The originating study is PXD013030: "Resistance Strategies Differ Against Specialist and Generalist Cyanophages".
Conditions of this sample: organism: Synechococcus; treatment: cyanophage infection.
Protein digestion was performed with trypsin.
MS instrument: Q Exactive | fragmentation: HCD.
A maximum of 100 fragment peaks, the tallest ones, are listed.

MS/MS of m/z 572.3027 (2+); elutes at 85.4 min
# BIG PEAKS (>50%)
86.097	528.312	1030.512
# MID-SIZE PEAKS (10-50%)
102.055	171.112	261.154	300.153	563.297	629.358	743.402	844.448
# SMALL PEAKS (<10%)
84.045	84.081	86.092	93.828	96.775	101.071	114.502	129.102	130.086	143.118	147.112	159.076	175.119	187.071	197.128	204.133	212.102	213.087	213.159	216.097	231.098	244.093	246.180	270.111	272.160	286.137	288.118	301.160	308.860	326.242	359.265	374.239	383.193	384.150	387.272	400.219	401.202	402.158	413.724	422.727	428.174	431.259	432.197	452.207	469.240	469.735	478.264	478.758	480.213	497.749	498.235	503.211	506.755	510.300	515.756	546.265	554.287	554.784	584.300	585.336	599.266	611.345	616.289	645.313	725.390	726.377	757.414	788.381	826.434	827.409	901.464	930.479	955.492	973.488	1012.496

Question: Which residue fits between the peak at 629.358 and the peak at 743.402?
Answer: The interval measures 114.044 and matches asparagine (N), residue mass 114.043.

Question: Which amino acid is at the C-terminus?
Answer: Lysine (K)

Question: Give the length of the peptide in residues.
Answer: The peptide has 12 residues.

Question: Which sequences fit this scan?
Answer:
- IGETNTPGLGGK (prob. 0.99)

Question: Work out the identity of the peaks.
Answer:
immonium E-H2O	84.045
immonium K-NH3	84.081
immonium L/I	86.097
immonium E	102.055
y1-H2O	129.102
y1-NH3	130.086
a2	143.118
y1	147.112
GE-CO internal	159.076
b2	171.112
GE internal	187.071
y2	204.133
ET-H2O internal	213.087
TN internal	216.097
ET internal	231.098
y3	261.154
a3	272.160
GET internal	288.118
b3	300.153
y4	374.239
b4-H2O	383.193
b4	401.202
GETN internal	402.158
y9-H2O++	413.724
y9++	422.727
y5	431.259
y11-H2O++	506.755
y11++	515.756
y6	528.312
prec-H2O++	563.297
b6-NH3	599.266
y7-H2O	611.345
b6	616.289
y7	629.358
y8-H2O	725.390
y8-NH3	726.377
y8	743.402
y9-H2O	826.434
y9	844.448
y10	973.488
y11-H2O	1012.496
y11	1030.512